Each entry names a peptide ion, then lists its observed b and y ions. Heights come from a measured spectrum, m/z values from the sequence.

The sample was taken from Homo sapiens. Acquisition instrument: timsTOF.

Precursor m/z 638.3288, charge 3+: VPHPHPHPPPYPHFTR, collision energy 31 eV
<peaks>
334.187	0.61 b(3)
401.709	0.54 b(7)++
459.235	0.86 y(7)++
507.761	0.90 y(8)++
556.288	1.00 y(9)++
628.820	0.56 b(11)++
657.347	0.42 y(5)
790.399	0.51 y(13)++
802.411	0.24 b(7)
917.463	0.64 y(7)
1014.516	0.31 y(8)
1111.568	0.51 y(9)
1256.632	0.59 b(11)
</peaks>

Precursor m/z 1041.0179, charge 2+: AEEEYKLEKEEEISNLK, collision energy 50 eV
<peaks>
459.172	0.77 b(4)
461.272	0.85 y(4)
703.398	1.00 y(6)
750.330	0.75 b(6)
1249.595	0.72 b(10)
1331.705	0.43 y(11)
</peaks>

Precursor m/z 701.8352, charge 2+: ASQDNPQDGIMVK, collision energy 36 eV
<peaks>
490.306	0.43 y(4)
516.205	0.45 b(5)
662.354	0.76 y(6)
790.413	0.45 y(7)
887.466	1.00 y(8)
1001.508	0.33 y(9)
1116.535	0.45 y(10)
</peaks>

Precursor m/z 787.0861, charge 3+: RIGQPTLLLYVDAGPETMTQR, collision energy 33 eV
<peaks>
383.732	0.62 b(7)++
404.225	0.38 y(3)
431.708	1.00 y(7)++
440.274	0.57 b(8)++
455.272	0.29 b(4)
460.219	0.19 y(8)++
495.737	0.34 y(9)++
496.816	0.62 b(9)++
535.266	0.16 y(4)
552.325	0.27 b(5)
553.251	0.61 y(10)++
578.348	0.45 b(10)++
627.882	0.29 b(11)++
636.313	0.69 y(5)
653.373	0.35 b(6)
684.317	0.33 y(12)++
685.396	0.67 b(12)++
720.914	0.37 b(13)++
749.425	0.65 b(14)++
765.356	0.23 y(6)
766.457	0.51 b(7)
862.409	0.77 y(7)
862.473	0.51 b(16)++
879.541	0.16 b(8)
912.996	0.59 b(17)++
919.430	0.97 y(8)
990.467	0.23 y(9)
992.625	0.12 b(9)
1105.494	0.26 y(10)
1155.688	0.24 b(10)
1204.563	0.16 y(11)
1254.757	0.35 b(11)
1369.784	0.25 b(12)
1497.842	0.21 b(14)
</peaks>

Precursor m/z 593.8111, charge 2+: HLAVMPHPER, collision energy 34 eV
<peaks>
251.150	0.58 b(2)
322.187	0.43 b(3)
401.214	0.30 y(3)
421.256	1.00 b(4)
538.273	0.41 y(4)
552.296	0.40 b(5)
635.326	0.30 y(5)
649.349	0.37 b(6)
766.366	0.16 y(6)
865.435	0.35 y(7)
936.472	0.29 y(8)
1049.556	0.12 y(9)
</peaks>